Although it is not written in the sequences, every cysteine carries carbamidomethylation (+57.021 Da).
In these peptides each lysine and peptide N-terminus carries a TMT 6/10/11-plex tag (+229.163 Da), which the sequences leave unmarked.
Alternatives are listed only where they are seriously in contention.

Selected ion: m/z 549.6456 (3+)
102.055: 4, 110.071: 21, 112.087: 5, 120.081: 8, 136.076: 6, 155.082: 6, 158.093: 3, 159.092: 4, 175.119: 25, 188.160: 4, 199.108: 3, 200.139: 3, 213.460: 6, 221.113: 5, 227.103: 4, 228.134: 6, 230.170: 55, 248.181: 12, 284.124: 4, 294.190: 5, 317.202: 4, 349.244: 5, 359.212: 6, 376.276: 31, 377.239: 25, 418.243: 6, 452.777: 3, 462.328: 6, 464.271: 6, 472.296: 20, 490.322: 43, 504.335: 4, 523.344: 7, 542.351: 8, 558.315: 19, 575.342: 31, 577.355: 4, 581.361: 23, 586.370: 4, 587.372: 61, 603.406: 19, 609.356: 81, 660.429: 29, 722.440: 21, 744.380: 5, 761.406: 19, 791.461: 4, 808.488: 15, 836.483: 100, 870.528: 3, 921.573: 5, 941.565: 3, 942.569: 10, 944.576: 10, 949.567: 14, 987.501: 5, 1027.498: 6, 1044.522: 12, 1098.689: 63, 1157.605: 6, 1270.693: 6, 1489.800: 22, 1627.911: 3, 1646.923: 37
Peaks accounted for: y1 175.119, y4 575.342, y6 761.406, y8 987.501, y9 1044.522, y10 1157.605, y11 1270.693, b1 377.239, b2 490.322, b3 603.406, b4 660.429, y1-NH3 158.093, y4-NH3 558.315, y6-NH3 744.380, y9-NH3 1027.498, a1 349.244, a2 462.328, precursor 1646.923, int. GPE 284.124, immonium E 102.055, immonium R-NH3 112.087, immonium F 120.081, intact tag 230.170
Suggested sequence: FLIGPEGEPFRR
Conf.: almost certain
Monoisotopic mass: 1645.9143 Da | Mass error: +0.4 ppm | Explained intensity: 38% | Cleavages seen: 7 of 11 | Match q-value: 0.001 | Source protein: Glutathione peroxidase 2 (GPX2, P18283) | Protein's organism: Homo sapiens | Precursor neutral mass: 1645.915 Da | Order taken from the database: P5-E6, G7-E8, P9-R11

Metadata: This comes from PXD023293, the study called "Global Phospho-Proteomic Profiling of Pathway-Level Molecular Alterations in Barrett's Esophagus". Sample: Homo sapiens. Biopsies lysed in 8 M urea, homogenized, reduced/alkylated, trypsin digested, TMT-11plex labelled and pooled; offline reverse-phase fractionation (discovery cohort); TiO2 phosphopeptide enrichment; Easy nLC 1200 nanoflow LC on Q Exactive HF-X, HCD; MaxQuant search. Sample details: material: esophageal biopsy; multiplexed: Barrett's esophagus, paired adjacent normal and non-Barrett's control biopsies. The enzyme used for digestion was trypsin. Data acquired on Q Exactive HF-X. Charge deconvolution was applied to those fragments whose charge was readable.